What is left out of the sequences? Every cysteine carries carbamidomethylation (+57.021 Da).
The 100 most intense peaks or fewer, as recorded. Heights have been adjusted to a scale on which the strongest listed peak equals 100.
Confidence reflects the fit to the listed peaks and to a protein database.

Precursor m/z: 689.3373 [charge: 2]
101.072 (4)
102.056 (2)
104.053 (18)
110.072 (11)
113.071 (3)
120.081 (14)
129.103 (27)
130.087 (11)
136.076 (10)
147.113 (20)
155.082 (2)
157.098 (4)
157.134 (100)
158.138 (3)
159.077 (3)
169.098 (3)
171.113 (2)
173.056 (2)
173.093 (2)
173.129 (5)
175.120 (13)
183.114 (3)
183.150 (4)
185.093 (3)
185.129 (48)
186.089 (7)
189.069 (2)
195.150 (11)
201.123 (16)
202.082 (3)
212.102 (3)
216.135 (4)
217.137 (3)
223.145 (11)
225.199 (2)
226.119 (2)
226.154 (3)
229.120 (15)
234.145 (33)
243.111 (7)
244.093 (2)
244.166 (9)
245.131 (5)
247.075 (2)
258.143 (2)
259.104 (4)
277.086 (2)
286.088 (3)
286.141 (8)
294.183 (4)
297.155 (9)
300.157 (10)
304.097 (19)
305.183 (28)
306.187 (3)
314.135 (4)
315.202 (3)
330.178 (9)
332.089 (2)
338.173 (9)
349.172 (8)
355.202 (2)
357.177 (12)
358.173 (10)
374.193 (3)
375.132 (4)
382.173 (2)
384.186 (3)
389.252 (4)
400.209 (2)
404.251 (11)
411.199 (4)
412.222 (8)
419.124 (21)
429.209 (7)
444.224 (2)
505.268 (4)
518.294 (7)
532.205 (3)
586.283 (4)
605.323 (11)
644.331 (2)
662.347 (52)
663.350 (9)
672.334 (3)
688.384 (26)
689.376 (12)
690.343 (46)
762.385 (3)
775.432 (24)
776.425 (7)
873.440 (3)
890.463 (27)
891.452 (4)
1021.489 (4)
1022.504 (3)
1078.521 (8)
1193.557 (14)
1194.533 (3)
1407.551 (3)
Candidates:
* ALDGMDIGSNVASK (secure)
Mods: none
Molecular formula: C56H96N16O22S
Precursor mass error: -0.4 ppm
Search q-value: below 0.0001
Protein: LEA domain-containing protein (NCU09057, Q7S1U2)
Residues: 57-70
Measured neutral mass: 1376.660 Da
Stretches of unproven order: A1-L2
Marked peaks: 104.05 -> imm M, 129.10 -> y1-H2O, 130.09 -> y1-NH3, 147.11 -> y1, 157.13 -> a2, 158.14 -> a2 13C, 159.08 -> internal AS, 171.11 -> internal IG, 173.06 -> internal DG, 185.13 -> b2, 189.07 -> internal GM, 201.12 -> internal LD-CO, 202.08 -> internal SN, 216.14 -> y2-H2O, 229.12 -> internal LD, 234.15 -> y2, 247.08 -> internal MD, 258.14 -> internal IGS, 259.10 -> internal GSN, 286.14 -> internal LDG, 300.16 -> b3, 304.10 -> internal DGM, 305.18 -> y3, 306.19 -> y3 13C, 357.18 -> b4, 358.17 -> internal GSNV, 404.25 -> y4, 419.12 -> internal DGMD, 518.29 -> y5, 605.32 -> y6, 644.33 -> y7-H2O, 662.35 -> y7, 663.35 -> y7 13C, 775.43 -> y8, 873.44 -> y9-NH3, 890.46 -> y9, 1078.52 -> y11, 1193.56 -> y12

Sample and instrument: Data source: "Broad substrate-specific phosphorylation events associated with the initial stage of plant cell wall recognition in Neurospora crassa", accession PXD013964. Sampled organism(s): Neurospora crassa. Experimental condition: strain: FGSC 2489; genotype: wild type; medium: Vogel's salts, pre-grown on 2% sucrose; treatment: cellobiose; dose: 0.5%; time: 2 minute. The digestion used trypsin. Analysis was carried out on Q Exactive.